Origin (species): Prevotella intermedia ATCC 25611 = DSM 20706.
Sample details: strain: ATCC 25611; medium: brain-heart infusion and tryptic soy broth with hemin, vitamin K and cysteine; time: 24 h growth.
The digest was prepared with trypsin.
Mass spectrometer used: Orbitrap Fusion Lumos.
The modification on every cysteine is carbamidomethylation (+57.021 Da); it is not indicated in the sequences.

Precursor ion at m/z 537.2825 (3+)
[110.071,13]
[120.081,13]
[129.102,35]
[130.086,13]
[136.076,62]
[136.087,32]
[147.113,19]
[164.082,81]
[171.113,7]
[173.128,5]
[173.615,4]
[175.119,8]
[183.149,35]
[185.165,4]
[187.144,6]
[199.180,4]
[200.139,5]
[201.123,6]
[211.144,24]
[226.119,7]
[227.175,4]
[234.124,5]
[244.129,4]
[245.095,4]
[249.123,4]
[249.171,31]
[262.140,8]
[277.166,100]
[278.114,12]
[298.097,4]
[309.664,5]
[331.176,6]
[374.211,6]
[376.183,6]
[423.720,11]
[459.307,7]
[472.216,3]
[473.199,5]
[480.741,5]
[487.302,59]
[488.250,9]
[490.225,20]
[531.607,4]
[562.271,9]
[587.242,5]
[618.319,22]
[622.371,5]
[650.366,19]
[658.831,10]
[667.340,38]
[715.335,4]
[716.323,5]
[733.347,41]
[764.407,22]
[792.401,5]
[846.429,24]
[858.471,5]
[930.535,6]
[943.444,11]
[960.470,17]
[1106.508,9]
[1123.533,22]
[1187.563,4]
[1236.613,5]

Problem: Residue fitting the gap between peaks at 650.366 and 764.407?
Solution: With a residue mass of 114.043, asparagine (N) matches the gap of 114.041.

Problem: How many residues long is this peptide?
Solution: 13 residues long.

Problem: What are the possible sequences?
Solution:
#1 (+26.02)-HLPIYNLDKNNDK 90%

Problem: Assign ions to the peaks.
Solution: [(147.113, "y1"), (262.140, "y2"), (376.183, "y3"), (490.225, "y4"), (618.319, "y5"), (309.664, "y5²⁺"), (733.347, "y6"), (846.429, "y7"), (423.720, "y7²⁺"), (960.470, "y8"), (480.741, "y8²⁺"), (1123.533, "y9"), (562.271, "y9²⁺"), (1236.613, "y10"), (667.340, "y11²⁺"), (164.082, "b1"), (277.166, "b2"), (487.302, "b4"), (650.366, "b5"), (764.407, "b6"), (129.102, "y1-H2O"), (130.086, "y1-NH3"), (244.129, "y2-H2O"), (472.216, "y4-H2O"), (473.199, "y4-NH3"), (715.335, "y6-H2O"), (716.323, "y6-NH3"), (943.444, "y8-NH3"), (1106.508, "y9-NH3"), (658.831, "y11-NH3²⁺"), (488.250, "b8-NH3²⁺"), (136.087, "a1"), (249.171, "a2"), (459.307, "a4"), (622.371, "a5"), (531.607, "p-NH3³⁺"), (183.149, "int. LP-CO"), (211.144, "int. LP"), (278.114, "int. YN"), (110.071, "immonium H"), (136.076, "immonium Y")]

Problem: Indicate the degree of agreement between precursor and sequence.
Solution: The calculated m/z equals 537.2826; accordingly, the error equals -0.2 ppm.